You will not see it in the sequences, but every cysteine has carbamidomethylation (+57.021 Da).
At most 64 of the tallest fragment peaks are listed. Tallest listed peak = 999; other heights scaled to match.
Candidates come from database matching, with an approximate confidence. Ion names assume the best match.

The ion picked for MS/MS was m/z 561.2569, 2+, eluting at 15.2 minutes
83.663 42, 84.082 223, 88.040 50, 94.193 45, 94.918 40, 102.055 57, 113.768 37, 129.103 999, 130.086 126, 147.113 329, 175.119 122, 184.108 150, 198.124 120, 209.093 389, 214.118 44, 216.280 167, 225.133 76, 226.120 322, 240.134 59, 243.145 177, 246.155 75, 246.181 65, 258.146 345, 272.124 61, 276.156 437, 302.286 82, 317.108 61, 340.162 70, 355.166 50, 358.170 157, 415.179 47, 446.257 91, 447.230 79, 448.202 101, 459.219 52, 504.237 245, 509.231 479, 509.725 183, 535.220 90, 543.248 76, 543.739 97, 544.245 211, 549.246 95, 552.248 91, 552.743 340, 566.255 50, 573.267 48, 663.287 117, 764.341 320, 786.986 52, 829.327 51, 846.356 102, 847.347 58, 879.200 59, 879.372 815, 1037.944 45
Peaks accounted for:
mz,ion
129.103,y1-H2O
879.372,y8
276.156,y2
258.146,y2-H2O
552.743,precursor-NH3 2+
147.113,y1
226.120,b2-NH3
764.341,y7
504.237,y9 2+
84.082,K-NH3 immonium
243.145,b2
358.170,b3
130.086,y1-NH3
663.287,y6
846.356,b8
448.202,y4
549.246,y5
552.248,precursor-H2O 2+
225.133,b2-H2O
340.162,b3-H2O
102.055,E immonium
459.219,b4
829.327,b8-NH3
88.040,D immonium
573.267,b5
Top candidate: NKDTNTGDEK, probability 99%
PTMs: none
Elemental formula: C43H72N14O21
Calculated mass: 1120.4996 Da
Measured neutral mass: 1120.499 Da
Stretches of unproven order: G7-D8

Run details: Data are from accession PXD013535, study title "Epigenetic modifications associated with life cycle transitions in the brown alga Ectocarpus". Sample from Ectocarpus siliculosus. Sample conditions: strain: Ec32; material: histones from isolated nuclei; extract: acid-extracted histones, SDS-PAGE gel band, protease digest. Protein cleavage by trypsin. The spectra come from Q Exactive HF-X, and fragmentation was by HCD.